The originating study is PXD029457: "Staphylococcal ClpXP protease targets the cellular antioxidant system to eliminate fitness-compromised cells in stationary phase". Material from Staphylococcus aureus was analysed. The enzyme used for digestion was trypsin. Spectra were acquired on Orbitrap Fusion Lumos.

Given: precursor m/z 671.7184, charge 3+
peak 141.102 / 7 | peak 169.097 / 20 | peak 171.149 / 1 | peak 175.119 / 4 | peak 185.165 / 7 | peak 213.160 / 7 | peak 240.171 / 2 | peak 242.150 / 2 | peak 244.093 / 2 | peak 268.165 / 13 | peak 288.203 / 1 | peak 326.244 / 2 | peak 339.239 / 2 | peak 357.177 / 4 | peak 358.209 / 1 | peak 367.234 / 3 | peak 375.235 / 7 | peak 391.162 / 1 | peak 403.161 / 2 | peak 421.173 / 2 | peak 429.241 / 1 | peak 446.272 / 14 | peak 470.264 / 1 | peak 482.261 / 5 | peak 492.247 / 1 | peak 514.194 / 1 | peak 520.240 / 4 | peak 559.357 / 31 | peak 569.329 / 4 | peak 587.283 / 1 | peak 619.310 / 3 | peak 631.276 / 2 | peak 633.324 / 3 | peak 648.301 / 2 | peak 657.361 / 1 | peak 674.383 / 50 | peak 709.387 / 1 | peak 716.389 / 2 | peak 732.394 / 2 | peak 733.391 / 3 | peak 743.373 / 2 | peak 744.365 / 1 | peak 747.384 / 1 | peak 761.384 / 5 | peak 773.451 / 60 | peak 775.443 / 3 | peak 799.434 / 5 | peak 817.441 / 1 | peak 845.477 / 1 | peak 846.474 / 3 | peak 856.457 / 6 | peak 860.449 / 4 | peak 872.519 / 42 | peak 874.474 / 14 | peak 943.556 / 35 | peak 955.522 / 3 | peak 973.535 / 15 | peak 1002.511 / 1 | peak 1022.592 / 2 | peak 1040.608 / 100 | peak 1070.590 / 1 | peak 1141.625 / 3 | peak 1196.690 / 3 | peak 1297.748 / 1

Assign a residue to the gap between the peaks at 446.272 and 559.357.
gap=113.085; residue=leucine or isoleucine (L/I); residue mass=113.084

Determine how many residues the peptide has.
Number of residues: 19.

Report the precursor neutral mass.
(m/z − 1.00728) × 3 = 2012.133 Da.

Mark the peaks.
175.119  y1 +R
288.203  y2 +L
375.235  y3 +S
446.272  y4 +A
559.357  y5 +L
674.383  y6 +D
773.451  y7 +V
872.519  y8 +V
943.556  y9 +A
1040.608  y10 +P
1196.690  y12 +GV
1297.748  y13 +T
213.160  b2 +VI
326.244  b3 +L
569.329  b5 +QD
817.441  b7 +FT
874.474  b8 +G
973.535  b9 +V
1070.590  b10 +P
1141.625  b11 +A
358.209  y3-NH3
429.241  y4-NH3
657.361  y6-NH3
1022.592  y10-H2O
799.434  b7-H2O
856.457  b8-H2O
955.522  b9-H2O
185.165  a2
846.474  a8
141.102  int. PA-CO
169.097  int. PA
242.150  int. LQ
244.093  int. QD
268.165  int. VPA
357.177  int. LQD
367.234  int. VPAV
391.162  int. QDF
421.173  int. DFTG
470.264  int. ILQD
482.261  int. PAVVD

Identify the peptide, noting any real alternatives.
1. VILQDFTGVPAVVDLASLR - 0.99

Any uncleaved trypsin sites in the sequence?
There are none.

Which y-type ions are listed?
y1, y2, y3, y4, y5, y6, y7, y8, y9, y10, y12 and y13.

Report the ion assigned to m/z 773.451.
m/z 773.451 is labelled y7, which refers to the last 7 residues (VDLASLR), charge 1+.

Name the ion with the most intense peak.
At m/z 1040.608: y10, corresponding to the last 10 residues (PAVVDLASLR), charge 1+.